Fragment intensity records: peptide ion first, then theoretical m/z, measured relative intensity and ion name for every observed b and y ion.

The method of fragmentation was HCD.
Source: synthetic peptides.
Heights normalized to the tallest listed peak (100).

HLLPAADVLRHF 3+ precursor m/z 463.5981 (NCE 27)
166.086 98 y1
231.147 15 b4^2
251.150 75 b2
266.666 3 b5^2
286.669 11 y4^2
302.184 6 b6^2
303.145 16 y2
336.203 45 y5^2
359.698 5 b7^2
364.234 81 b3
393.716 26 y6^2
429.235 23 y7^2
459.246 28 y3
464.754 4 y8^2
513.280 100 y9^2
532.324 63 b5
543.825 19 b10^2
569.822 62 y10^2
572.330 73 y4
603.361 20 b6
612.354 29 b11^2
626.364 10 y11^2
671.399 27 y5
718.388 55 b7
786.426 42 y6
817.457 5 b8
857.463 22 y7
928.500 11 y8
1025.553 8 y9
1086.642 2 b10

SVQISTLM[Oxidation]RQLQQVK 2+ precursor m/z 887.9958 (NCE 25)
147.113 68 y1
187.108 15 b2
246.181 58 y2
315.166 100 b3
374.240 47 y3
428.250 37 b4
502.298 31 y4
701.380 37 b12^2
730.916 30 y12^2
765.409 65 b13^2
1160.609 37 b10
1273.693 44 b11
1347.741 37 y11
1401.752 40 b12

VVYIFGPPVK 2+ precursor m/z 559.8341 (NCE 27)
147.113 2 y1
199.144 65 b2
246.181 1 y2
249.158 26 y5^2
322.692 1 y6^2
343.234 2 y3
362.207 32 b3
440.287 24 y4
460.766 7 y8^2
475.292 6 b4
497.308 33 y5
510.300 1 y9^2
622.360 1 b5
644.377 72 y6
679.381 1 b6
757.461 29 y7
776.434 1 b7
873.487 1 b8
920.524 100 y8
972.555 1 b9
1019.592 6 y9

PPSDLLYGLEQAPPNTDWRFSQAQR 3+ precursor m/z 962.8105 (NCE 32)
175.119 18 y1
374.215 3 y3
397.172 15 b4
510.256 19 b5
539.781 42 y8^2
623.340 14 b6
736.374 7 y6
753.366 8 y12^2
786.403 5 b7
801.892 84 y13^2
837.411 28 y14^2
843.425 5 b8
901.440 42 y15^2
965.961 35 y16^2
1022.503 27 y17^2
1051.014 92 y18^2
1078.554 26 y8
1132.546 100 y19^2
1149.563 17 b20^2
1189.088 41 y20^2
1245.630 16 y21^2
1284.647 4 b12
1303.143 8 y22^2
1395.186 5 y24^2

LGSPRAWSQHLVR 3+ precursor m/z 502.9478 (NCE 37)
171.113 21 b2
175.119 34 y1
258.145 3 b3
262.669 11 y4^2
274.187 13 y2
387.271 23 y3
524.330 25 y4
560.786 5 b10^2
625.349 19 y10^2
652.389 6 y5
668.865 18 y11^2
697.376 100 y12^2
739.421 10 y6
768.415 2 b7
855.447 3 b8
925.500 6 y7
983.506 8 b9
996.537 10 y8

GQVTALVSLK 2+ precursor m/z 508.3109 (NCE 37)
147.113 16 y1
186.087 100 b2
260.197 10 y2
285.156 6 b3
347.229 43 y3
446.297 22 y4
559.381 17 y5
630.419 21 y6
731.466 45 y7
830.535 28 y8

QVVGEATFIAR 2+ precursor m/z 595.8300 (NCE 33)
175.119 12 y1
228.134 19 b2
246.156 6 y2
327.203 5 b3
359.240 5 y3
506.309 9 y4
607.356 21 y5
678.393 39 y6
807.436 14 y7
864.457 90 y8
945.504 2 b9
963.526 100 y9
1062.594 4 y10